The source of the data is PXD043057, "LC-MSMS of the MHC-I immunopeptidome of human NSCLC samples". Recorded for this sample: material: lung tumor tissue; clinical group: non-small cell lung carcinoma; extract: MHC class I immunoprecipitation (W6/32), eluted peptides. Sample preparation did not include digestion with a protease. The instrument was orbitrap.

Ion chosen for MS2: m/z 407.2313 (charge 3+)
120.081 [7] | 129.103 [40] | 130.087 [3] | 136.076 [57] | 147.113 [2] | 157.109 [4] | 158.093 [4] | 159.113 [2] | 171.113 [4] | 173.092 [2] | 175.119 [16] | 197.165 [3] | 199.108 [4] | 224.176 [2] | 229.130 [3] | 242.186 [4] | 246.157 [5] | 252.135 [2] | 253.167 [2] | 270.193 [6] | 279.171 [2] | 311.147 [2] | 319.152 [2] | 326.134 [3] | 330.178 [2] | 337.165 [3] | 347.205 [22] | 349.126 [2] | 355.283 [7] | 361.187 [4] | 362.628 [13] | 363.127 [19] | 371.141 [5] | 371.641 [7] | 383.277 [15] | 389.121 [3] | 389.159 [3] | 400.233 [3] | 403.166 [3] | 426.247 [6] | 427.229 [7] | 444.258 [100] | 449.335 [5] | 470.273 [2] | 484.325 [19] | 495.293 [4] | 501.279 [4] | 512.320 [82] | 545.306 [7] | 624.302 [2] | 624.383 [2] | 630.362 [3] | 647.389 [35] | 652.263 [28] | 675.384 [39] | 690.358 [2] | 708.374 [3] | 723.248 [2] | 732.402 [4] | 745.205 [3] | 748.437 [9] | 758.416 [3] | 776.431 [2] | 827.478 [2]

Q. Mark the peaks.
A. y1 +R = 175.119, y2 +A = 246.157, y3 +T = 347.205, y4 +P = 444.258, y5 +T = 545.306, y6 +Y = 708.374, b2 +RL = 270.193, b3 +L = 383.277, b4 +E = 512.320, b5 +Y = 675.384, b6 +T = 776.431, y1-H2O = 157.109, y1-NH3 = 158.093, y2-NH3 = 229.130, y3-NH3 = 330.178, y4-H2O = 426.247, y4-NH3 = 427.229, y6-H2O = 690.358, b2-NH3 = 253.167, b4-NH3 = 495.293, b6-H2O = 758.416, a3 = 355.283, a4 = 484.325, a5 = 647.389, a6 = 748.437, int TP-CO = 171.113, int TA = 173.092, int TP = 199.108, imm Y = 136.076

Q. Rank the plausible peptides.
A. RLLEYTPTAR
ID confidence: 99%

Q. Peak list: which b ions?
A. b2, b3, b4, b5 and b6.

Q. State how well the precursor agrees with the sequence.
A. The mass error is 0.0 ppm, as the calculated m/z is 407.2313.

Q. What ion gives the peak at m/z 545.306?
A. m/z: 545.306 | Ion: y5 | Description: the last 5 residues (TPTAR), charge 1+